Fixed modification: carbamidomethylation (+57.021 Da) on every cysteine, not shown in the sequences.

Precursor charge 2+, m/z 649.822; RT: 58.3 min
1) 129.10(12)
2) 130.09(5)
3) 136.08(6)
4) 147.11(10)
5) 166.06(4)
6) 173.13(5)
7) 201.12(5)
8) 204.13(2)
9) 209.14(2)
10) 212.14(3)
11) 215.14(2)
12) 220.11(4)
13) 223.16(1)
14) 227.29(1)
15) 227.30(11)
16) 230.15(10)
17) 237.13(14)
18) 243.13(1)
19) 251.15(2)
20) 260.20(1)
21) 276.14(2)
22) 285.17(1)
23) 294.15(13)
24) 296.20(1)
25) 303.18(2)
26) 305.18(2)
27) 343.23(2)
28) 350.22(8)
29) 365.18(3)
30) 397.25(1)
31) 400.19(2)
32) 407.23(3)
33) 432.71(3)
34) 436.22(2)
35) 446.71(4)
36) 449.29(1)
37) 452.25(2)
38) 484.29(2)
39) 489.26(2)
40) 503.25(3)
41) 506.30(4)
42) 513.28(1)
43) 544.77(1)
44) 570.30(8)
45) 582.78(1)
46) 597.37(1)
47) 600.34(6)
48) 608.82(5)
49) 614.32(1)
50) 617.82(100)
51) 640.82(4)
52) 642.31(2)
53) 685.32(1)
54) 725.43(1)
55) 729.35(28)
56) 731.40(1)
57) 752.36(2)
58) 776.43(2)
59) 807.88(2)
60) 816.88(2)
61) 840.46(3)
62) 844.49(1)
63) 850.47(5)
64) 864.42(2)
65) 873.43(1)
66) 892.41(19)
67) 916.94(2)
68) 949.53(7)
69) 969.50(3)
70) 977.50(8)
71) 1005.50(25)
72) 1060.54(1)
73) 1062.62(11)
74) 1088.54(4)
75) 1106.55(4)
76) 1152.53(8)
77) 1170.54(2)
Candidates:
  AGRDLTDYLM[+15.9949]K, probability 0.99
Modifications: oxidation on M10
Elemental formula: C55H91N15O19S
Theoretical neutral mass: 1297.6336 Da
Matched intensity: 66%
Cleavage: one end was not made by the enzyme
Ion assignments:
mz,ion
129.10,y1-H2O
130.09,y1-NH3
136.08,Imm-Y
147.11,y1
230.15,y2-CH4SO
276.14,y2-H2O
285.17,b3
294.15,y2
343.23,y3-CH4SO
365.18,b7²⁺
400.19,b4
407.23,y3
446.71,b8²⁺
503.25,b9²⁺
506.30,y4-CH4SO
513.28,b5
570.30,y4
614.32,b6
617.82,parent-CH4SO²⁺
640.82,parent-H2O²⁺
685.32,y5
729.35,b7
864.42,a8
892.41,b8
977.50,a9
1005.50,b9
1088.54,b10-CH4SO
1152.53,b10

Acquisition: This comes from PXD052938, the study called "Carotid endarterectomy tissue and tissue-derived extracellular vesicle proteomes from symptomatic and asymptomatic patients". The sample analysed here came from Homo sapiens. The proteins underwent trypsin digestion. Fragmentation: HCD; instrument: Orbitrap Exploris 480.